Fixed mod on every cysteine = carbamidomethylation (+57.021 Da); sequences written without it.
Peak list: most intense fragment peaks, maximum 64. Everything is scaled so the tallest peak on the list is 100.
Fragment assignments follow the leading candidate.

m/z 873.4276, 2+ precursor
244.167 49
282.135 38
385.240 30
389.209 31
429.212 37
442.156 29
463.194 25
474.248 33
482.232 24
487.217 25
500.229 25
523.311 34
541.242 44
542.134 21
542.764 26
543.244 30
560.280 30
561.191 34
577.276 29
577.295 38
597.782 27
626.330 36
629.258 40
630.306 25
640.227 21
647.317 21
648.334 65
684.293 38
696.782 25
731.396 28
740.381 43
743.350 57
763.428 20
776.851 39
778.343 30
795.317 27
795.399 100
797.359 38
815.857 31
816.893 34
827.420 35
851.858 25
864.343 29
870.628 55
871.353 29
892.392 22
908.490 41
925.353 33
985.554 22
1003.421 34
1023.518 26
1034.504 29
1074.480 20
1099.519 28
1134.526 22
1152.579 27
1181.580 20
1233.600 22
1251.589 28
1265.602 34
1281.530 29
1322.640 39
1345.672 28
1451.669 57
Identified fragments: [(389.21, "y3 +QNK"), (577.30, "y5 +TS"), (648.33, "y6 +A"), (795.40, "y7 +F"), (908.49, "y8 +L"), (1023.52, "y9 +D"), (1265.60, "y11 +NQ"), (1322.64, "y12 +G"), (743.35, "y13(2+) +Y"), (1134.53, "y10-NH3"), (577.28, "b5-H2O"), (463.19, "internal YGNQ")]
Peptide call: FIYGNQDLFATSQNK
Estimated confidence: very strong
Not ruled out: -
Chemical formula: C79H116N20O25
Precursor mass error: -0.8 ppm
Intensity explained: 24%
Bond coverage: 9 of 14
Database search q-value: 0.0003
Source protein: E3 ubiquitin-protein ligase Itchy (Itch, Q8C863)
Location: 379-393
Precursor neutral mass: 1744.841 Da
Residues whose order the peaks leave open: F1-I2, N5-Q6, T11-S12, Q13-K15

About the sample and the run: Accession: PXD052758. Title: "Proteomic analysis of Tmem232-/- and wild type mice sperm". The sample material stems from Mus musculus. Recorded for this sample: material: sperm from caudal epididymis; time: 8 weeks old; multiplexed genotypes: Tmem232 knockout and wild type. The enzyme used for digestion was trypsin. Note that the instrument was timsTOF Pro. Fragments with a clear isotope pattern were recalculated as singly charged ions.